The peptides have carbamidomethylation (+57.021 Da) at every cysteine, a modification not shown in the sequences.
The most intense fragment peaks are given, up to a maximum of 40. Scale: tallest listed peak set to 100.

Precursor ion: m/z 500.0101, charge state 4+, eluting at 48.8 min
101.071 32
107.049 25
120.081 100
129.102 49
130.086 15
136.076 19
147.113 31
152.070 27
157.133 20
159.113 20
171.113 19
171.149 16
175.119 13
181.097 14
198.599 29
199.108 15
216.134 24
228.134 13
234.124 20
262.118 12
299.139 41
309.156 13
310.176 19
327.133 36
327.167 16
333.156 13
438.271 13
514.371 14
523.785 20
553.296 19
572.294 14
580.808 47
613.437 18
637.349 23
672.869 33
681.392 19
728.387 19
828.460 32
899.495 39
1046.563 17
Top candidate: YFP(ox)TQALNFAFKDKYK [weak, 40%]; other [weak, 60%]
Fragment annotation:
- Q immonium, 101.07
- F immonium, 120.08
- y1-18, 129.10
- y1-17, 130.09
- Y immonium, 136.08
- y1, 147.11
- int(LN), 228.13
- int(NF-28), 234.12
- int(NF), 262.12
- y2, 310.18
- int(NFA), 333.16
- y3, 438.27
- y8^2, 523.79
- y4, 553.30
- y9-17^2, 572.29
- y9^2, 580.81
- y10^2, 637.35
- y11^2, 672.87
- y5, 681.39
- y12-17^2, 728.39
- y6, 828.46
- y7, 899.50
- y8, 1046.56

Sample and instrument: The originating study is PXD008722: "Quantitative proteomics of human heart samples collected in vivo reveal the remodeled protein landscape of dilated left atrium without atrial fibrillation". Species sampled: Homo sapiens. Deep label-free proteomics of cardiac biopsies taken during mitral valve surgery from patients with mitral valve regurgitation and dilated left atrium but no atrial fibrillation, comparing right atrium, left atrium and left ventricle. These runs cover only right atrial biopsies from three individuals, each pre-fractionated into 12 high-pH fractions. Sample conditions: material: right atrium biopsy; clinical group: mitral valve regurgitation; fraction: 7. The peptides result from digestion with trypsin. Tandem mass spectra were obtained on Q Exactive by means of HCD fragmentation.